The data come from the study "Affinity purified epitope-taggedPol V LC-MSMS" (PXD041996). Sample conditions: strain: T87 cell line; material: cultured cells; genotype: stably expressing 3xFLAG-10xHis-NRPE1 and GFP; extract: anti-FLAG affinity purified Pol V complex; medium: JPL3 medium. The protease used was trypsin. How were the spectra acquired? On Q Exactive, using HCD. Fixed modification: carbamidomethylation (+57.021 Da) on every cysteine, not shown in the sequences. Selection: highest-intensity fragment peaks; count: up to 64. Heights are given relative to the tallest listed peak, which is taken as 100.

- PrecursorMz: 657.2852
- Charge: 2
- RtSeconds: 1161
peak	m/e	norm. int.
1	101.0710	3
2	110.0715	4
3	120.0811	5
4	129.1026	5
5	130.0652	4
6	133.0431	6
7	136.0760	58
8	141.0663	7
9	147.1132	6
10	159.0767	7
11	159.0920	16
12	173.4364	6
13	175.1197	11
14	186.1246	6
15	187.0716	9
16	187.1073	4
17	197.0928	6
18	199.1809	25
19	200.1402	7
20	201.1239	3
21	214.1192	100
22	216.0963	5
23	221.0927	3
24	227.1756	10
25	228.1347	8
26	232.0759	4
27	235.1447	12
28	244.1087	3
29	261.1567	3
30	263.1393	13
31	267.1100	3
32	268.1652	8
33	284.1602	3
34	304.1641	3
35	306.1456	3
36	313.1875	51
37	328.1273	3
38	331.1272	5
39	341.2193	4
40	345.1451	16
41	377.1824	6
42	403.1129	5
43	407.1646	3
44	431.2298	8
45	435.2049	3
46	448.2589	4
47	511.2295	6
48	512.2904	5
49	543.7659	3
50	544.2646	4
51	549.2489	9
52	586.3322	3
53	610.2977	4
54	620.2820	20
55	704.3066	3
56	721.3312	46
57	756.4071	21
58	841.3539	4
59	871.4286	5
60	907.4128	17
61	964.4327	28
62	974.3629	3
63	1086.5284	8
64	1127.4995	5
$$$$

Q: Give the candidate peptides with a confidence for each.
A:
1. GEYGWTANMER: 0.99

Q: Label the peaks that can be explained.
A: 136.0760 -> Imm-Y, 159.0767 -> a_2, 159.0920 -> Imm-W, 175.1197 -> y_1, 187.0716 -> b_2, 304.1641 -> y_2, 435.2049 -> y_3, 549.2489 -> y_4, 620.2820 -> y_5, 704.3066 -> y_6-NH3, 721.3312 -> y_6, 907.4128 -> y_7, 964.4327 -> y_8, 1127.4995 -> y_9

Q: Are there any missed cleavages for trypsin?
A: No missed cleavages.